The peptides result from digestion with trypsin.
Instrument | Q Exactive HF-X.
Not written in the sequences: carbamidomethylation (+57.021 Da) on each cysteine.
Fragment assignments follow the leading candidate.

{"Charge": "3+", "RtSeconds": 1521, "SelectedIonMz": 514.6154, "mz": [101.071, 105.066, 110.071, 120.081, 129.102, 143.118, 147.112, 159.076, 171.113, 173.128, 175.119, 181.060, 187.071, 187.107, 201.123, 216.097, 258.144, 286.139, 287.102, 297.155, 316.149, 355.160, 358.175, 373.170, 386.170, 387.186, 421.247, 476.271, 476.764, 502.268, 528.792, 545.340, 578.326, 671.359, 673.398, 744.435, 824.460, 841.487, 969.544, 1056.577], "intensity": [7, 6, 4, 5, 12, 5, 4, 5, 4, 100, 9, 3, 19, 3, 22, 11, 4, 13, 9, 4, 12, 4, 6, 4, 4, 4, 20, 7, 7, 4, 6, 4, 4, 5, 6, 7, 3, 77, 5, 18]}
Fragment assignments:
- 175.119: y1
- 545.340: y4
- 673.398: y5
- 744.435: y6
- 841.487: y7
- 421.247: y7(2+)
- 969.544: y8
- 1056.577: y9
- 528.792: y9(2+)
- 578.326: y10(2+)
- 671.359: y12(2+)
- 201.123: b2
- 316.149: b3
- 387.186: b4
- 824.460: y7-17
- 476.271: y8-18(2+)
- 476.764: y8-17(2+)
- 173.128: a2
- 143.118: internal AV-28
- 159.076: internal DA-28
- 171.113: internal AV
- 187.071: internal DA
- 187.107: internal VS
- 216.097: internal SQ
- 258.144: internal AVS
- 286.139: internal DAV
- 297.155: internal QPA
- 373.170: internal DAVS
- 101.071: Imm-Q
Shortlist:
* SLDAVSQPAQELKR (prob. 99%)
Modifications: none
Molecular formula: C65H112N20O23
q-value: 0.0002
Order not fixed by the main ion series: S1-L2, E11-K13